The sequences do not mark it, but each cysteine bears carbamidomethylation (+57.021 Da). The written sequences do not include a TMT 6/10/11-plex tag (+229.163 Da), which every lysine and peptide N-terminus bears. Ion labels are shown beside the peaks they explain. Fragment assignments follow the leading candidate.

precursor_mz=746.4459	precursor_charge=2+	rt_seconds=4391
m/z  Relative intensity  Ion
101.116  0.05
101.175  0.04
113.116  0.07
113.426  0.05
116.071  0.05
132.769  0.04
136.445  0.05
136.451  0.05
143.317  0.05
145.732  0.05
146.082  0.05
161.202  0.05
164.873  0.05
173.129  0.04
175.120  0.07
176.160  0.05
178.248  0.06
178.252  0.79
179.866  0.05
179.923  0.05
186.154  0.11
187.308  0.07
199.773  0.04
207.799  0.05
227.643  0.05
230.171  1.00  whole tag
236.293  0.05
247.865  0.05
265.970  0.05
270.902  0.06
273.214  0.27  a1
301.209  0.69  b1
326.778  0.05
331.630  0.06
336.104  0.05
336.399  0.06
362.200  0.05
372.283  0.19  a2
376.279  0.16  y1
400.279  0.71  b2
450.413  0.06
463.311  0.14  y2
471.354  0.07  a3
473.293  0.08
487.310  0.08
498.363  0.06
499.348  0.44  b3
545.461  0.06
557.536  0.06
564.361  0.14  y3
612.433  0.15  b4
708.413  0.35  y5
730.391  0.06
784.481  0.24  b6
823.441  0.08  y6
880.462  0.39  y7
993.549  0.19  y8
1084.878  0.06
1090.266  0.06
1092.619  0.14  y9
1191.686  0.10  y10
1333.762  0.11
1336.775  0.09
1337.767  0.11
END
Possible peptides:
1. AVVLGDGSTSK 99%
Intensity explained: 61% | Source protein: Flagellar hook-associated protein 2 (Dhaf_4166, B8FTT2) | Species: Desulfitobacterium hafniense | Residues whose order the peaks leave open: G7-S8

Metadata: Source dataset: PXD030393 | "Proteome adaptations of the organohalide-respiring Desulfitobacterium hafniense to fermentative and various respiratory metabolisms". Sample origin: Desulfitobacterium hafniense DCB-2. Sample conditions: strain: DCB-2; material: cells; extract: OFF-Gel peptide fraction; fraction: 06. The proteins had been digested by trypsin. The spectra come from Orbitrap Fusion Lumos, and fragmentation was by HCD.